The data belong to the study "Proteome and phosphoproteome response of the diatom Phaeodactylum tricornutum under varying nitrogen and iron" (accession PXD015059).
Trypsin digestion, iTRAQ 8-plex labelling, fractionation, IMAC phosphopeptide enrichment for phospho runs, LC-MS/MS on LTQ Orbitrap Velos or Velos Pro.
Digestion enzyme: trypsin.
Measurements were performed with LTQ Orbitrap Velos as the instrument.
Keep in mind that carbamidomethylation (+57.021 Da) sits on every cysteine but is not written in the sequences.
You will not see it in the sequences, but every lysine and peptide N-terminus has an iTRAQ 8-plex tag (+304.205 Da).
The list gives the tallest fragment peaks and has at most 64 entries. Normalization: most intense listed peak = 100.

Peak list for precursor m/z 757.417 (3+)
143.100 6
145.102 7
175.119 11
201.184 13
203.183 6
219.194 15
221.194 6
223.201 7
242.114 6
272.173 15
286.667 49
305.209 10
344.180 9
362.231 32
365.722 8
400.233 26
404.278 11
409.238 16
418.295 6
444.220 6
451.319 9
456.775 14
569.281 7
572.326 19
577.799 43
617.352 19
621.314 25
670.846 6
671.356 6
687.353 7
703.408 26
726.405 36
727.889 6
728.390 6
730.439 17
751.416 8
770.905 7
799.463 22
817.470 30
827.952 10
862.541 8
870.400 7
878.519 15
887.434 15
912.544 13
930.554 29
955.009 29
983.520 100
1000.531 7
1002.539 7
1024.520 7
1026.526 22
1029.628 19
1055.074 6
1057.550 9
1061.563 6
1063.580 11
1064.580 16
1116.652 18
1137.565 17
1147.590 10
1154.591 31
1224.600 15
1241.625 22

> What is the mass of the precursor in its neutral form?
The m/z less the proton mass (1.00728), all multiplied by 3, is 2269.229 Da.

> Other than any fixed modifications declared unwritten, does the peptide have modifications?
Negative.

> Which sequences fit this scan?
GPSALSLVSPGIAEDSGRPR - 0.99

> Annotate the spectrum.
175.119	y1 +R
272.173	y2 +P
572.326	y5 +SGR
286.667	y5^2
687.353	y6 +D
344.180	y6^2
887.434	y8 +AE
444.220	y8^2
1057.550	y10 +GI
1154.591	y11 +P
577.799	y11^2
1241.625	y12 +S
621.314	y12^2
670.846	y13^2 +V
770.905	y15^2 +SL
955.009	y19^2
362.231	b1 +G
617.352	b4 +PSA
730.439	b5 +L
817.470	b6 +S
930.554	b7 +L
1029.628	b8 +V
1116.652	b9 +S
870.400	y8-NH3
1137.565	y11-NH3
569.281	y11-NH3^2
1224.600	y12-NH3
799.463	b6-H2O
912.544	b7-H2O
751.416	parent-H2O^3
242.114	internal SPG

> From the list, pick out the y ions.
y1, y2, y5, y6, y8, y10, y11, y12, y13, y15 and y19.

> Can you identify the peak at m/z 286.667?
That peak, m/z 286.667, is y5^2: the last 5 residues (SGRPR), charge 2+.